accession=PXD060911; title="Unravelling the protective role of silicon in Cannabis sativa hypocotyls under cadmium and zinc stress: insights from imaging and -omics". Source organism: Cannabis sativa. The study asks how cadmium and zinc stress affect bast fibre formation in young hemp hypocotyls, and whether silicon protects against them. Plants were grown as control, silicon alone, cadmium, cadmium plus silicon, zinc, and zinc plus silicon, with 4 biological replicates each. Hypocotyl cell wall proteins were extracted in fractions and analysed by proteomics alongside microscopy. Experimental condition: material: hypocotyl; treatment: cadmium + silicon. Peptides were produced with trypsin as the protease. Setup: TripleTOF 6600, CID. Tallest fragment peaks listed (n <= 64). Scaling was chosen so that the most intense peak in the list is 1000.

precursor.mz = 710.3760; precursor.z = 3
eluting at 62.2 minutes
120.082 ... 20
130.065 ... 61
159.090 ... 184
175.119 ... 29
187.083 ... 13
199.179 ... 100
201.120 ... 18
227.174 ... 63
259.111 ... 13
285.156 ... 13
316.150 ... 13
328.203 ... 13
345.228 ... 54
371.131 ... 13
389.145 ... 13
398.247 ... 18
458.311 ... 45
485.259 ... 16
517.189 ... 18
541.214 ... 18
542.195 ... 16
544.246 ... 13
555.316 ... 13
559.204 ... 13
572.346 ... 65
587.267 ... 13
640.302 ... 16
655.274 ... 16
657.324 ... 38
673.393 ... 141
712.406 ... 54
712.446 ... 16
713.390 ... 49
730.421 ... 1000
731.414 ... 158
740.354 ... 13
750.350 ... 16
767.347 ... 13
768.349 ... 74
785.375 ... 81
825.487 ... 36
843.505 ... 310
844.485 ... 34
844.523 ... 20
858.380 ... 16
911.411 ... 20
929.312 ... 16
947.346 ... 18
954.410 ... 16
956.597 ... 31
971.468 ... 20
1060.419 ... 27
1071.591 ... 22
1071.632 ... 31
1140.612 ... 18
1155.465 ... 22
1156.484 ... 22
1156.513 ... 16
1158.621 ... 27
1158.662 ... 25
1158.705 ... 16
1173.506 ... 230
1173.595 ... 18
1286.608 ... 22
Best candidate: IIGNSGDQWSDLLGTNIGLR
Confidence in the match: 0.99
Modifications: none; Elemental formula: C92H149N27O31; Precursor error: +7.0 ppm; Explained intensity: 78%; Bonds covered: 14 of 19; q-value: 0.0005
Fragment matches:
175.119  y1 +R
345.228  y3 +GL
458.311  y4 +I
572.346  y5 +N
673.393  y6 +T
730.421  y7 +G
843.505  y8 +L
956.597  y9 +L
1071.632  y10 +D
1158.662  y11 +S
227.174  b2 +II
398.247  b4 +GN
657.324  b7 +SGD
785.375  b8 +Q
971.468  b9 +W
1173.506  b11 +SD
1286.608  b12 +L
328.203  y3-NH3
555.316  y5-NH3
712.406  y7-H2O
713.390  y7-NH3
825.487  y8-H2O
640.302  b7-NH3
768.349  b8-NH3
1156.484  b11-NH3
199.179  a2
285.156  int. IGN
316.150  int. SDL
389.145  int. WSD
159.090  imm(W)